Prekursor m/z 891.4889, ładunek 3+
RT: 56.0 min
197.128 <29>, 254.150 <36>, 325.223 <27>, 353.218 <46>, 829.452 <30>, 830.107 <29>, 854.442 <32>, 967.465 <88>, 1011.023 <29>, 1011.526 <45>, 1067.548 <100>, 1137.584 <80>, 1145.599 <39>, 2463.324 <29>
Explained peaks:
- y8, 967.465
- y10, 1137.584
- y15++, 854.442
- y18++, 1011.023
- y19++, 1067.548
- y21++, 1145.599
- y23+++, 829.452
- internal VP, 197.128
- internal PVG, 254.150
- internal VPVG, 353.218
- y18++ isotope, 1011.526
Peptide call: SVPVGVLAELSEQLIAVHGQNDQLR
Estimated confidence: very likely
Mods: none
Error: +5.8 ppm
Precursor neutral mass: 2671.445 Da

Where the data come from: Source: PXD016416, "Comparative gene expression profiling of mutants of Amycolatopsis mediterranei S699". Material from Amycolatopsis mediterranei S699 was analysed. Conditions of this sample: material: cells. The proteins underwent trypsin digestion. MS/MS acquired on Q Exactive.